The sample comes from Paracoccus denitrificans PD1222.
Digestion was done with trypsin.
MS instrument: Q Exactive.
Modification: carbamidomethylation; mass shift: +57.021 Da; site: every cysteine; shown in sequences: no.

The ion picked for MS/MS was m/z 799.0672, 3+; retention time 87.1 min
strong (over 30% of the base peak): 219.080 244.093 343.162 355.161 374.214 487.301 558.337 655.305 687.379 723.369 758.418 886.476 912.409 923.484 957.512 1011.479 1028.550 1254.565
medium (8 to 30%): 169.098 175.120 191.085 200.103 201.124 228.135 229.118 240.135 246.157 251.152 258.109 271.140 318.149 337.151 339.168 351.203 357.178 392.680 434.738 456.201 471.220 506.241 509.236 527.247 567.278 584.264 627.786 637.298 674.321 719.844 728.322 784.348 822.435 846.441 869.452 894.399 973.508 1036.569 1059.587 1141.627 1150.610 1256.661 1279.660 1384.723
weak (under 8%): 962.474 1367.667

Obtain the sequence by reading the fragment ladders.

Precursor m/z 799.0672 at 3+ works out to 2394.180 Da neutral mass.

From the C-terminus, the y series, with water plus one proton (19.018) as its origin:
y1 175.120: +156.102 = R
y2 246.157: +71.037 = A
y3 374.214: +128.057 = Q
y4 487.301: +113.087 = L/I
y5 558.337: +71.036 = A
y6 687.379: +129.042 = E
y7 758.418: +71.039 = A
y8 886.476: +128.058 = Q
y9 957.512: +71.036 = A
y10 1028.550: +71.038 = A
y11 1141.627: +113.077 = L/I
y12 1256.661: +115.034 = D
y13 1384.723: +128.062 = Q
Spacing between the final y ion and MH+: 1010.46 = an unread stretch

In the b series, reading runs from the N-terminus and begins at a proton (1.007):
b2 169.098: +168.091 = a gap consistent with A + P
b3 240.135: +71.037 = A
b4 355.161: +115.026 = D
b6 527.247: +172.086 = a gap consistent with A + T
b7 584.264: +57.017 = G
b8 655.305: +71.041 = A
b9 784.348: +129.043 = E
b10 912.409: +128.061 = Q
b11 1011.479: +99.070 = V
b13 1254.565: +243.086 = a gap consistent with D + Q, or E + N, or G + W

These singly charged ions give only part of the sequence: [168.091]AD[172.086]GAEQVQDLAAQAEALQAR. Leu and Ile weigh the same, so both are written L.

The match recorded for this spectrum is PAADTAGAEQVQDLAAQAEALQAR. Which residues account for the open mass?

PA weighs 168.090, for the gap of 168.091.
TA weighs 172.085, for the gap of 172.086.
Its calculated mass is 2394.178 Da, and the precursor gives 2394.180.

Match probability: 0.99
Ion assignments:
  758.418 y(7)
  957.512 y(9)
  687.379 y(6)
  1028.550 y(10)
  886.476 y(8)
  912.409 b(10)
  1254.565 b(13)
  558.337 y(5)
  655.305 b(8)
  244.093 internal QD
  374.214 y(3)
  1011.479 b(11)
  355.161 b(4)
  343.162 internal VQD
  487.301 y(4)
  784.348 b(9)
  246.157 y(2)
  527.247 b(6)
  175.120 y(1)
  1256.661 y(12)
  200.103 internal AQ
  229.118 internal DL
  869.452 y(8)-NH3
  357.178 internal EQV
  584.264 b(7)
  258.109 internal EQ
  337.151 b(4)-H2O
  1141.627 y(11)
  228.135 internal QV
  201.124 internal DL-CO
  434.738 y(8)-H2O(2+)
  271.140 internal AAQ
  471.220 internal QVQD
  637.298 b(8)-H2O
  1384.723 y(13)
  894.399 b(10)-H2O
  339.168 internal EQV-H2O
  240.135 b(3)
  169.098 b(2)
  509.236 b(6)-H2O